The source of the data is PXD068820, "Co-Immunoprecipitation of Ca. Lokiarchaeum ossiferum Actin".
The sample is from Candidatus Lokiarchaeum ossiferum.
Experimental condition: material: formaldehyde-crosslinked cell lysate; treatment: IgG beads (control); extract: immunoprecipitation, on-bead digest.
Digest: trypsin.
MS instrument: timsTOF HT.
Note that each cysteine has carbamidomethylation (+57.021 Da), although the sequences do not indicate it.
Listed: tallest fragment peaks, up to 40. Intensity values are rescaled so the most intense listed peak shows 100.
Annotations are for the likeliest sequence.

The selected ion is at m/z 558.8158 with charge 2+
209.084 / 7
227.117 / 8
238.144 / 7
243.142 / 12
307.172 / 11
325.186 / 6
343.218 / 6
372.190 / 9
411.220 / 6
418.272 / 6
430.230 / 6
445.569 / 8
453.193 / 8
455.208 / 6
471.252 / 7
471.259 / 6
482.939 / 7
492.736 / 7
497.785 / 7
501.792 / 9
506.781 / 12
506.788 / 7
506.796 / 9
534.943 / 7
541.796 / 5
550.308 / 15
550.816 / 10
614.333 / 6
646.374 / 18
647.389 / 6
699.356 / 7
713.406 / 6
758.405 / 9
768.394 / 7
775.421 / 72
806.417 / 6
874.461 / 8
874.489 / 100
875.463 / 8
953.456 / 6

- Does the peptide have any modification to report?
  No.

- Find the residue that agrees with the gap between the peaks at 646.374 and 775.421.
  The gap is 129.047, which matches glutamate (E), residue mass 129.043.

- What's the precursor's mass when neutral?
  Computed: 1115.617 Da. Method: (m/z − 1.00728) × 2.

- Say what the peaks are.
  418.272: y4+
646.374: y6+ +ID
775.421: y7+ +E
874.489: y8+ +V
501.792: y9++ +K
243.142: b2+ +NK
471.259: b4+ +VE
699.356: b6+ +ID
758.405: y7-NH3+
325.186: b3-NH3+
768.394: b7-H2O+
550.308: precursor-NH3++

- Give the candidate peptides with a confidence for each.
  NKVEIDSLAK
Estimated probability: 0.99

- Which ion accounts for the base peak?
  Peak at m/z 874.489, assigned y8+: the last 8 residues (VEIDSLAK), charge 1+.

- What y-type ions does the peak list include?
  y4, y6, y7, y8 and y9.

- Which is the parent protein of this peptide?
  Glutamyl-tRNA(Gln) amidotransferase subunit E (gatE, A0ABY6HRA0), residues 537 to 546.

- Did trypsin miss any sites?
  Yes; the enzyme missed 1, after K2.